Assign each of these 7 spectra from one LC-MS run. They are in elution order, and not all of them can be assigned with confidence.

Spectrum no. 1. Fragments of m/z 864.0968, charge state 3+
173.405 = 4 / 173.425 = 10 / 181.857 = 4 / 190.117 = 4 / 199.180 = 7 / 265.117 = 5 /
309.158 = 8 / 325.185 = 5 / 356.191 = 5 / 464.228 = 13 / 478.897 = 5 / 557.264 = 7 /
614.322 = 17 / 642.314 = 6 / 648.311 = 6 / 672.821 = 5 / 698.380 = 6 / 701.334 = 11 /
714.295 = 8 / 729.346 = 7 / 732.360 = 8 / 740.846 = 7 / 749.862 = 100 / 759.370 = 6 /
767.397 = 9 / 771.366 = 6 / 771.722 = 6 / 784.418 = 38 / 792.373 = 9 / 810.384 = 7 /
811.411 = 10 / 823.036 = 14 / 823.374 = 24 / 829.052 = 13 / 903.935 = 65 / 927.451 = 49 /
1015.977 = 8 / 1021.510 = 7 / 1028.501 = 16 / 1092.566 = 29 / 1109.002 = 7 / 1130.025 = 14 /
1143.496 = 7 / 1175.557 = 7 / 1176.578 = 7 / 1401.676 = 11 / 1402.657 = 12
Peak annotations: 614.322 [y6], 927.451 [y9 +PSE], 464.228 [y9 2+], 1028.501 [y10 +T], 1175.557 [y11 +F], 1401.676 [y13 +PE], 701.334 [y13 2+], 749.862 [y14 2+ +P], 903.935 [y17 2+ +PPN], 784.418 [b7], 1092.566 [b10 +PPN], 740.846 [y14-H2O 2+], 325.185 [b3-H2O], 767.397 [b7-NH3], 309.158 [int. PPN]
Candidate: DKVQAELPPNPPEFTPSEPVGEGR
ID confidence: 0.90
Other possibilities: none in contention
PTMs: none
Formula: C114H176N30O39
Precursor mass error: -1.0 ppm
Species: Enterocloster citroniae
Residues the ladder does not order: D1-L7, P8-N10, P12-E13, P16-E18, P19-R24

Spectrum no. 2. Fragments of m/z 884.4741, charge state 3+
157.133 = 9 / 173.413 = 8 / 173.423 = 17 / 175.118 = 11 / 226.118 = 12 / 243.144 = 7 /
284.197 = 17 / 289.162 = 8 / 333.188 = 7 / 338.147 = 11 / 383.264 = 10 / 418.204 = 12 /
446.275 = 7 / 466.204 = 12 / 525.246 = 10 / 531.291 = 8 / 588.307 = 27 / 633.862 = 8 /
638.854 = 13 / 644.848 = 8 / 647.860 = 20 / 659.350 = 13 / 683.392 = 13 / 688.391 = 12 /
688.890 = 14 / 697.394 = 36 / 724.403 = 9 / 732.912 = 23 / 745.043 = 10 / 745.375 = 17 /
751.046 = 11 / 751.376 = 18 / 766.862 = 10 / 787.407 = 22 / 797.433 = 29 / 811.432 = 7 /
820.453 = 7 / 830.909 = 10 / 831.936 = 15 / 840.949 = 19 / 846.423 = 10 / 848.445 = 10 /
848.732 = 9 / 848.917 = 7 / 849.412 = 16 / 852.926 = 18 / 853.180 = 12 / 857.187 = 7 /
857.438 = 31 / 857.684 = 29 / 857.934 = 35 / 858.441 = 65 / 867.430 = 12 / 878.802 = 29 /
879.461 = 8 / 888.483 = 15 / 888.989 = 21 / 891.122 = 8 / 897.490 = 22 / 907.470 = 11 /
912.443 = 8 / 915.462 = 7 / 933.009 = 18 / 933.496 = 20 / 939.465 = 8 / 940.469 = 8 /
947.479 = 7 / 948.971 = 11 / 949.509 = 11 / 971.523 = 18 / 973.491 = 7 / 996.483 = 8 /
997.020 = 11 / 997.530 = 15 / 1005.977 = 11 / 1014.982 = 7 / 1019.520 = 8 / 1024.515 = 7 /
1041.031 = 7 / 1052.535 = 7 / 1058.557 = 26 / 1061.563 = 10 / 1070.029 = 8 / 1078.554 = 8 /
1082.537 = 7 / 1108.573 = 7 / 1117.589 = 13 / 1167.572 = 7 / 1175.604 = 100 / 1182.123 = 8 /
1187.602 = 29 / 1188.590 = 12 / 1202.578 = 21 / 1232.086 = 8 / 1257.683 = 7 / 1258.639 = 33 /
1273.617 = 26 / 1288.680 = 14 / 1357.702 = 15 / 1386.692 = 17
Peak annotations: 175.118 [y1 +R], 289.162 [y2 +N], 418.204 [y3 +E], 531.291 [y4 +L], 659.350 [y5 +Q], 787.407 [y6 +Q], 858.441 [y7 +A], 971.523 [y8 +I], 1058.557 [y9 +S], 1187.602 [y10 +E], 1258.639 [y11 +A], 1357.702 [y12 +V], 647.860 [b11 2+], 697.394 [b12 2+ +V], 732.912 [b13 2+ +A], 797.433 [b14 2+ +E], 840.949 [b15 2+ +S], 897.490 [b16 2+ +I], 933.009 [b17 2+ +A], 1182.123 [b21 2+], 638.854 [b11-H2O 2+], 688.391 [b12-H2O 2+], 724.403 [b13-NH3 2+], 831.936 [b15-H2O 2+], 888.483 [b16-H2O 2+], 878.802 [prec-NH3 3+], 284.197 [int. LVA], 688.890 [b12-H2O 2+ iso1], 888.989 [b16-H2O 2+ iso1]
Candidate: EIKRPDKDAQLVAESIAQQLENR
ID confidence: 0.99
Other possibilities: none in contention
PTMs: none
Formula: C112H191N35O39
Precursor mass error: -1.3 ppm
Species: [Clostridium] asparagiforme
Residues the ladder does not order: E1-L11

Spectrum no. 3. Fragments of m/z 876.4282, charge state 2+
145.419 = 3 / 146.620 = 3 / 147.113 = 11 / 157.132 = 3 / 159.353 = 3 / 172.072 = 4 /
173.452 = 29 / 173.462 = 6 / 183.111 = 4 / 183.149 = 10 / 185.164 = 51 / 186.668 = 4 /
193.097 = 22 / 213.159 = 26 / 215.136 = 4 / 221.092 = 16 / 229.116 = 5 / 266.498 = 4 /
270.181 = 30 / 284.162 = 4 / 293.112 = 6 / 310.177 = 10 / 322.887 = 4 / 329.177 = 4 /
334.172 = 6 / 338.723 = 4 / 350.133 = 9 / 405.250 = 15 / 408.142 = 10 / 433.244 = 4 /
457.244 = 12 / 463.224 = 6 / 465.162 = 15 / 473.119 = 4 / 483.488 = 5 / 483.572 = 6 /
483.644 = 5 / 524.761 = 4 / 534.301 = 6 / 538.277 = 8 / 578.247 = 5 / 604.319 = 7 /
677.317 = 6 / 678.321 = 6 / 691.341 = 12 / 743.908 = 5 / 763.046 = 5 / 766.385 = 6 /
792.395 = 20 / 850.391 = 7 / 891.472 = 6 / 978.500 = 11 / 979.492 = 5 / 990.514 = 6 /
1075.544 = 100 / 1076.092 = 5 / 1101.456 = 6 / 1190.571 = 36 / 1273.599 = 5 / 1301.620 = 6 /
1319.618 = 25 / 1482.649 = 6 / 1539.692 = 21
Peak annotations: 147.113 [y1 +K], 310.177 [y2 +Y], 457.244 [y3 +F], 604.319 [y4 +F], 691.341 [y5 +S], 792.395 [y6 +T], 891.472 [y7 +V], 978.500 [y8 +S], 1075.544 [y9 +P], 538.277 [y9 2+], 1190.571 [y10 +D], 1319.618 [y11 +E], 1539.692 [y13 +GY], 213.159 [b2 +VL], 270.181 [b3 +G], 433.244 [b4 +Y], 677.317 [b6 +ED], 1301.620 [y11-H2O], 185.164 [a2], 405.250 [a4], 193.097 [int. GY-CO], 221.092 [int. GY], 284.162 [int. PSV], 293.112 [int. YE], 350.133 [int. GYE], 408.142 [int. YED], 465.162 [int. GYED]
Candidate: VLGYEDPSVTSFFYK
ID confidence: 0.99
Other possibilities: none in contention
PTMs: none
Formula: C84H118N16O25
Precursor mass error: -2.0 ppm
Species: Enterocloster hominis
Residues the ladder does not order: V1-L2

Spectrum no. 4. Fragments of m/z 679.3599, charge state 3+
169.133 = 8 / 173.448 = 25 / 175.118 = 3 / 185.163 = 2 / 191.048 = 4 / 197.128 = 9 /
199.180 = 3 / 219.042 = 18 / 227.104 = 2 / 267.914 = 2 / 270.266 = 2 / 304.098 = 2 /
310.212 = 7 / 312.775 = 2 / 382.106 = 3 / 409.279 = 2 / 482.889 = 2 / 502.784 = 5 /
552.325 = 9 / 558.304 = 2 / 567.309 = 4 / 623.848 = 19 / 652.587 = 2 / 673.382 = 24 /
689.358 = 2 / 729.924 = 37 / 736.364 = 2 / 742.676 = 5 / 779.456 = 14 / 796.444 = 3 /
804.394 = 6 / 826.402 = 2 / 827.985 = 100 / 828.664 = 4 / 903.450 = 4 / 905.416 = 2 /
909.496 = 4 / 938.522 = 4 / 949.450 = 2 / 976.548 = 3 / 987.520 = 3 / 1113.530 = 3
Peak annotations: 175.118 [y1 +R], 502.784 [y9 2+], 567.309 [y10 2+ +E], 623.848 [y11 2+ +L], 673.382 [y12 2+ +V], 729.924 [y13 2+ +L], 779.456 [y14 2+ +V], 827.985 [y15 2+ +P], 552.325 [y15 3+], 219.042 [b2 +C[+58.0055]G], 382.106 [b3 +Y], 558.304 [y10-H2O 2+], 191.048 [a2], 169.133 [int. PV-CO], 197.128 [int. PV], 310.212 [int. PVL], 409.279 [int. PVLV]
Candidate: C[+58.0055]GYPVLVLETGFPSAIRR
ID confidence: 0.90
Other possibilities: none in contention

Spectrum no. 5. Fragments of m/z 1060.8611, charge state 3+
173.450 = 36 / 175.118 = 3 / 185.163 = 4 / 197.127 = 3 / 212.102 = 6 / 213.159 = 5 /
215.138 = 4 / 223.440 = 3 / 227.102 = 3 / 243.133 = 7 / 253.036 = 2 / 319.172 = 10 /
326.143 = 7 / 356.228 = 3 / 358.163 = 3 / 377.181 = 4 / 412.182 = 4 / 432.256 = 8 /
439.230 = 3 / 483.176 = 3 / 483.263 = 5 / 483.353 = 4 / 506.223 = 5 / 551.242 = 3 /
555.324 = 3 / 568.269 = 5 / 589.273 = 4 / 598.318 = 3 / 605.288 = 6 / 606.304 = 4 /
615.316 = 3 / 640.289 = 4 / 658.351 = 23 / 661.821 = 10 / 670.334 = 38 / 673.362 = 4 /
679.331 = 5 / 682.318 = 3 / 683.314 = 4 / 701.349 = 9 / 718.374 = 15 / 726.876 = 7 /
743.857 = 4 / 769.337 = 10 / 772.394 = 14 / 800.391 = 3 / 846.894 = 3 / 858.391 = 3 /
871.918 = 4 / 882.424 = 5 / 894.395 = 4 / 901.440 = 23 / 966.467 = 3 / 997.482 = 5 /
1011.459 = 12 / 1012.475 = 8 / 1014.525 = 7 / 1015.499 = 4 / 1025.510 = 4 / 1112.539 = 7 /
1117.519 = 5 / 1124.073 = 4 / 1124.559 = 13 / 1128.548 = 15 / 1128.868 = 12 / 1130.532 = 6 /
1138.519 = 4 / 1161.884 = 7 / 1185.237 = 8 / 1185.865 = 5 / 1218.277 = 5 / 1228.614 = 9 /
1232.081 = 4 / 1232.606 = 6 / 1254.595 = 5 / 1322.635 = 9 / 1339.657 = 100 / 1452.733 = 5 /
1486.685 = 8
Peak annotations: 175.118 [y1 +R], 319.172 [y3 +GS], 432.256 [y4 +L], 658.351 [y6 +PE], 772.394 [y7 +N], 901.440 [y8 +E], 1014.525 [y9 +L], 1128.548 [y10 +N], 1339.657 [y12 +PN], 670.334 [y12 2+], 1452.733 [y13 +I], 726.876 [y13 2+], 1232.081 [y22 2+], 213.159 [b2 +LV], 718.374 [b6], 1228.614 [b11], 1486.685 [b13 +EE], 997.482 [y9-NH3], 1322.635 [y12-NH3], 661.821 [y12-NH3 2+], 701.349 [b6-NH3], 1112.539 [b10-NH3], 185.163 [a2], 212.102 [int. PN], 215.138 [int. EL-CO], 227.102 [int. PE], 243.133 [int. EL], 326.143 [int. PNN], 358.163 [int. VEE], 412.182 [int. PEGQ], 439.230 [int. IPNN], 506.223 [int. IDNY], 568.269 [int. PNNLE], 640.289 [int. PEGQVE], 682.318 [int. PNNLEN]
Candidate: LVIDNYPEGQVEELEIPNNLENPELGSR
ID confidence: 0.99
Other possibilities: none in contention
PTMs: none
Formula: C138H218N36O50
Precursor mass error: -0.2 ppm
Species: [Clostridium] asparagiforme
Residues the ladder does not order: L1-V2, I3-Y6, P7-V11, L14-E15, P17-N18, P23-E24, G26-S27

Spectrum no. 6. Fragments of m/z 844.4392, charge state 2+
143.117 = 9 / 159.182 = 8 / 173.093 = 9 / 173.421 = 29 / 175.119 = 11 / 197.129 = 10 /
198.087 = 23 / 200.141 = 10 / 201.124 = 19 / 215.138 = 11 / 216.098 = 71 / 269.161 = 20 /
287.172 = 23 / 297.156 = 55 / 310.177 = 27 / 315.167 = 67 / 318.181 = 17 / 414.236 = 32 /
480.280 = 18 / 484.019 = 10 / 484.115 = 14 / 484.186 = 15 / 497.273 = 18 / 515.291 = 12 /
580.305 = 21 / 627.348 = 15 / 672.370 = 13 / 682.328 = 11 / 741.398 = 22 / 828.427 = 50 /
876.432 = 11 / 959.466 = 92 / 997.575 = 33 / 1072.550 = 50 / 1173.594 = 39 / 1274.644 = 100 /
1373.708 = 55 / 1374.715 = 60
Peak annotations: 310.177 [y2 +YK], 480.280 [y4 +GL], 627.348 [y5 +F], 741.398 [y6 +N], 828.427 [y7 +S], 959.466 [y8 +M], 1072.550 [y9 +I], 1173.594 [y10 +T], 1274.644 [y11 +T], 1373.708 [y12 +V], 216.098 [b2 +NT], 315.167 [b3 +V], 414.236 [b4 +V], 515.291 [b5 +T], 198.087 [b2-H2O], 297.156 [b3-H2O], 497.273 [b5-H2O], 287.172 [a3], 197.129 [int. TI-H2O], 201.124 [int. TV], 215.138 [int. TI], 318.181 [int. FGL], 1374.715 [y12 iso1]
Candidate: NTVVTTIMSNFGLYK
ID confidence: 0.99
Other possibilities: none in contention
PTMs: none
Formula: C76H122N18O23S
Precursor mass error: -0.7 ppm
Residues the ladder does not order: N1-T2, G12-L13, Y14-K15

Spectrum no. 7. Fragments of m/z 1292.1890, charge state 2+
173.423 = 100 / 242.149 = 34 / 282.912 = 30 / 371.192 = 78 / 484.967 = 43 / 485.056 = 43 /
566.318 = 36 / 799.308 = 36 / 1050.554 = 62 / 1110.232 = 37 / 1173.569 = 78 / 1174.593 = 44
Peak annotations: 1173.569 [y10], 1050.554 [y19 2+], 242.149 [b2 +LQ], 371.192 [b3 +E]
Candidate: LQELPGIVGYIVQPDDTLWDIAK
ID confidence: 0.60
Other possibilities: none in contention

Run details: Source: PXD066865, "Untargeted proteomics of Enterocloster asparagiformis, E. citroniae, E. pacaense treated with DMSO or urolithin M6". Sample conditions: material: cell lysate; treatment: vehicle (DMSO); time: 4 h. The peptides result from digestion with trypsin. The peptides were measured on Orbitrap Fusion.